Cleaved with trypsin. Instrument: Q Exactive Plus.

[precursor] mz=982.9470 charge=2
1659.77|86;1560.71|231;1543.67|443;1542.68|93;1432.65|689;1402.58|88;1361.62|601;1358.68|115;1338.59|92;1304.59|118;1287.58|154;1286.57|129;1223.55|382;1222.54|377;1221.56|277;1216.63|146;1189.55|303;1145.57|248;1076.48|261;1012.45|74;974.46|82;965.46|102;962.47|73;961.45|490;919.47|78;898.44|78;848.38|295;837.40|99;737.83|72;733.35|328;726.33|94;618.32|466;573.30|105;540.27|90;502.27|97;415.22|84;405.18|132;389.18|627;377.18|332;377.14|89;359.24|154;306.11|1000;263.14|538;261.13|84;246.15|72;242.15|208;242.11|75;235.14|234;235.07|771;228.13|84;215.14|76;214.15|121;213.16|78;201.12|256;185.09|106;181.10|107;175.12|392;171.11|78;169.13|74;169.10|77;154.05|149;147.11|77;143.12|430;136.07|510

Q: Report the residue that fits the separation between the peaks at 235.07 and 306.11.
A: Gap: 71.04 | Match: alanine (A) | Residue mass: 71.04

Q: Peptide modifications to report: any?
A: Yes. To be listed: oxidation on M2.

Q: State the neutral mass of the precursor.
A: With 1.00728 as the proton mass, (m/z − 1.00728) × 2 = 1963.879 Da.

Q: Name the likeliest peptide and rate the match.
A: SM[Oxidation]AVQAGDLDLDDGSDLAR [0.99]

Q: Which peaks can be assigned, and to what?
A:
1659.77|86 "y_16";1560.71|231 "y_15";1543.67|443 "y_15-NH3";1542.68|93 "y_15-H2O";1432.65|689 "y_14";1402.58|88 "unassigned";1361.62|601 "y_13";1358.68|115 "unassigned";1338.59|92 "unassigned";1304.59|118 "y_12";1287.58|154 "y_12-NH3";1286.57|129 "y_12-H2O";1223.55|382 "unassigned";1222.54|377 "unassigned";1221.56|277 "unassigned";1216.63|146 "unassigned";1189.55|303 "y_11";1145.57|248 "unassigned";1076.48|261 "y_10";1012.45|74 "unassigned";974.46|82 "unassigned";965.46|102 "unassigned";962.47|73 "unassigned";961.45|490 "y_9";919.47|78 "unassigned";898.44|78 "unassigned";848.38|295 "y_8";837.40|99 "unassigned";737.83|72 "unassigned";733.35|328 "y_7";726.33|94 "unassigned";618.32|466 "y_6";573.30|105 "unassigned";540.27|90 "b_6-CH4SO";502.27|97 "unassigned";415.22|84 "unassigned";405.18|132 "b_4";389.18|627 "unassigned";377.18|332 "a_4";377.14|89 "unassigned";359.24|154 "y_3";306.11|1000 "b_3";263.14|538 "unassigned";261.13|84 "unassigned";246.15|72 "y_2";242.15|208 "unassigned";242.11|75 "b_3-CH4SO";235.14|234 "unassigned";235.07|771 "b_2";228.13|84 "internal VQ";215.14|76 "unassigned";214.15|121 "unassigned";213.16|78 "unassigned";201.12|256 "unassigned";185.09|106 "unassigned";181.10|107 "unassigned";175.12|392 "y_1";171.11|78 "internal AV";169.13|74 "unassigned";169.10|77 "unassigned";154.05|149 "unassigned";147.11|77 "unassigned";143.12|430 "internal AV-CO";136.07|510 "unassigned"

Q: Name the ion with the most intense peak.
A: That peak, m/z 306.11, is b_3: the first 3 residues (SMA), charge 1+.

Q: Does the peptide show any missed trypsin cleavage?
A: There are none.

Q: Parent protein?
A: Coatomer subunit beta (COPbeta, B7FZV8), residues 704 to 722.